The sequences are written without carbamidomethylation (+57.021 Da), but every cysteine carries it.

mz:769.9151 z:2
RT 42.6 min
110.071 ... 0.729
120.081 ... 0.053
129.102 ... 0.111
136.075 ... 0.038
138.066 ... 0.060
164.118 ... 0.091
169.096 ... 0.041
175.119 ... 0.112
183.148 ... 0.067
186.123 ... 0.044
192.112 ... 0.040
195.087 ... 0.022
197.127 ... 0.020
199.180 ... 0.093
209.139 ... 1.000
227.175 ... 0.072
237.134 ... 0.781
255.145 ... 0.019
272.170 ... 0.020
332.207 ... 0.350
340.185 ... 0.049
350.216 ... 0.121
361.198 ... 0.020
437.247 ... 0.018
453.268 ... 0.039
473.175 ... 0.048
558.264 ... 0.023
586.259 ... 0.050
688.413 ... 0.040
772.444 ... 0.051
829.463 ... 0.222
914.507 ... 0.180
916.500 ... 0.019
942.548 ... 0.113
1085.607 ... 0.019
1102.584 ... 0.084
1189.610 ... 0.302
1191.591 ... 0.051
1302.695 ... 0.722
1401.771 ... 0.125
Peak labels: 175.12 is y1, 361.20 is y2, 772.44 is y7, 829.46 is y8, 942.55 is y9, 1102.58 is y10, 1189.61 is y11, 1302.70 is y12, 1401.77 is y13, 237.13 is b2, 350.22 is b3, 437.25 is b4, 332.21 is b3-H2O, 209.14 is a2, 110.07 is imm. H
Putative peptide: HVLSCLGGGLALWR
Reliability: 99%
Modified residues: only the fixed ones
Molecular formula: C69H111N21O17S
Mass error: -2.0 ppm
Protein match: Interferon regulatory factor 3 (IRF3, Q14653)
Location: 263-276
Taxon: Homo sapiens
Observed mass: 1537.816 Da
Stretches of unproven order: G8-L12

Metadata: The sample analysed here came from Homo sapiens. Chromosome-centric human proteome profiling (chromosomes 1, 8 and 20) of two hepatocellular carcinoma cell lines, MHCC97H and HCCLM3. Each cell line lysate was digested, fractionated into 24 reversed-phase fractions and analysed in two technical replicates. The sample: run type: fraction series; strain: HCCLM3; material: cells; health: hepatocellular carcinoma; method: Q Exactive, data-dependent LC-MS/MS. Which fragmentation method? HCD.